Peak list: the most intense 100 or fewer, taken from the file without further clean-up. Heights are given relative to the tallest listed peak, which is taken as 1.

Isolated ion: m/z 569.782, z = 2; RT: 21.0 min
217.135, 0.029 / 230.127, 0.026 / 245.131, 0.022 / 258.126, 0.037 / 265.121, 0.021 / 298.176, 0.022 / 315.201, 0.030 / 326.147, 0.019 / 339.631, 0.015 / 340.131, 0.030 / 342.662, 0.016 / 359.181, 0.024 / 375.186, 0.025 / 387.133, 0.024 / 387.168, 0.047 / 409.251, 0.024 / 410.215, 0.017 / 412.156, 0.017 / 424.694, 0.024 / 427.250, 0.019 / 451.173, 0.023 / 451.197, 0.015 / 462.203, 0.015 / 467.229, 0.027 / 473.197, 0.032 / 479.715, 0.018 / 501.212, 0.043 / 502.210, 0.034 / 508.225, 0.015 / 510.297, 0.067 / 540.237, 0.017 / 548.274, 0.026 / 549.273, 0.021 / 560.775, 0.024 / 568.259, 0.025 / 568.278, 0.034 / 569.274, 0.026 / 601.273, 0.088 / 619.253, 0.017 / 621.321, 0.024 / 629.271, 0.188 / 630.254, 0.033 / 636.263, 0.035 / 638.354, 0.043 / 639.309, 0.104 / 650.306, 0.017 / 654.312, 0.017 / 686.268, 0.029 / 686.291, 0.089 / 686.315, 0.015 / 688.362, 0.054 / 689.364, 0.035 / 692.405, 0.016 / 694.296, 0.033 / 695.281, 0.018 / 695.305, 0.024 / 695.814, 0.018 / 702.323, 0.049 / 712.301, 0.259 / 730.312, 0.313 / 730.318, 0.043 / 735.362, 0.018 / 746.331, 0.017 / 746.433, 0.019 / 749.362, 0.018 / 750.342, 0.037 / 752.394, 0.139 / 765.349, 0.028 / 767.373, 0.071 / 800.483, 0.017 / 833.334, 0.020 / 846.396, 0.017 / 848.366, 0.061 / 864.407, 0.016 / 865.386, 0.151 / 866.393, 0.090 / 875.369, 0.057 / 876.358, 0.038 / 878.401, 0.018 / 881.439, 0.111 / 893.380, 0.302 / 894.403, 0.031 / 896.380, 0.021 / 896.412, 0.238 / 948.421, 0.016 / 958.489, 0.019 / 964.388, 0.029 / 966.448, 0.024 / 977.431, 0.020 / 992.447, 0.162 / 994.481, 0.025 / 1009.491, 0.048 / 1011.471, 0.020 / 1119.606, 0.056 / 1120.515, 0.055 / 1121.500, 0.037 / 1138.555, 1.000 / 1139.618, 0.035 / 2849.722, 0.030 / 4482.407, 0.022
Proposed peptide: (pyro)-QFQNQTYVK 99%
Elemental formula: C52H75N13O16
Theoretical neutral mass: 1137.5455 Da
Matched intensity: 56%
Bonds covered: 6 of 8
Source protein: GCS light chain (XAT740_LOCUS20204, A0A814RPM7)
Protein positions: 71-79
Order taken from the database: Q1-Q3
Assignments:
- b(3), 387.168
- y(3), 409.251
- b(4), 501.212
- y(4), 510.297
- precursor-H2O 2+, 560.775
- a(5), 601.273
- y(5)-NH3, 621.321
- b(5), 629.271
- y(5), 638.354
- a(6), 702.323
- b(6)-H2O, 712.301
- b(6), 730.312
- y(6)-NH3, 735.362
- y(6), 752.394
- a(7), 865.386
- a(7) iso1, 866.393
- b(7)-H2O, 875.369
- b(7)-NH3, 876.358
- b(7), 893.380
- b(8), 992.447
- y(8)-H2O, 1009.491
- precursor, 1138.555

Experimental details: Source organism: Adineta vaga. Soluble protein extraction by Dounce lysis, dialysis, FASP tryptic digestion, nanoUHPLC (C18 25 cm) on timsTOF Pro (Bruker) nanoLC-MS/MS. Experimental condition: material: whole animal soluble protein extract. The peptides come from proteins digested with trypsin. The data come from timsTOF Pro.